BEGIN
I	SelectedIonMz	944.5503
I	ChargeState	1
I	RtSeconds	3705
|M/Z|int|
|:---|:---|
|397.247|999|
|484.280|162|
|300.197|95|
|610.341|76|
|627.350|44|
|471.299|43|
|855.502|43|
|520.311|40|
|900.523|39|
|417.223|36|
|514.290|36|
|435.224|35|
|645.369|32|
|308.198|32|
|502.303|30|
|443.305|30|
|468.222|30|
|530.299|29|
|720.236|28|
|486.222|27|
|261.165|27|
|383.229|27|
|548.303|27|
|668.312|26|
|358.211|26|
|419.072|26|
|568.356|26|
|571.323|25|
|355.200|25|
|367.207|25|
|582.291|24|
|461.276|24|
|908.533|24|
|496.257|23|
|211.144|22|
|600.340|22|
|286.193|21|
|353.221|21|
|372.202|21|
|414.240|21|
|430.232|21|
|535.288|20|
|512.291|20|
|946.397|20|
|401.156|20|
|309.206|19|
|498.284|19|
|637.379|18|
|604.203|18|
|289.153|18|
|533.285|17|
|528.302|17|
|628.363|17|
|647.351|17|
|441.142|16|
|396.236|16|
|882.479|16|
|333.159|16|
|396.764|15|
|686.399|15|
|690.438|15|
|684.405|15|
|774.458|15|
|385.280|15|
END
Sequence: FLLSSPPLA - 99%
Mods: none
Elemental formula: C46H73N9O12
Matched intensity: 59%
Protein: Homeobox protein Nkx-6.1 (NKX6-1, P78426)
Position in protein: 15-23
Neutral mass: 943.543 Da
Stretches of unproven order: F1-L2, P7-L8
Ions assigned: 211.144 is int. PL, 261.165 is b2, 300.197 is y3, 308.198 is int. PPL, 397.247 is y4, 461.276 is b4, 484.280 is y5, 520.311 is a5, 530.299 is b5-H2O, 548.303 is b5, 571.323 is y6, 627.350 is b6-H2O, 628.363 is b6-H2O iso1, 645.369 is b6, 684.405 is y7, 855.502 is b8

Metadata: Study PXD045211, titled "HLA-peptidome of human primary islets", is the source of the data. The sample material stems from Homo sapiens. Conditions of this sample: material: pancreatic islets; clinical group: non-diabetic donor; treatment: none (untreated); extract: HLA class I-bound peptides (W6/32 immunoprecipitation). The peptides under study were measured in the absence of a protease digestion step. Spectrometer: timsTOF SCP.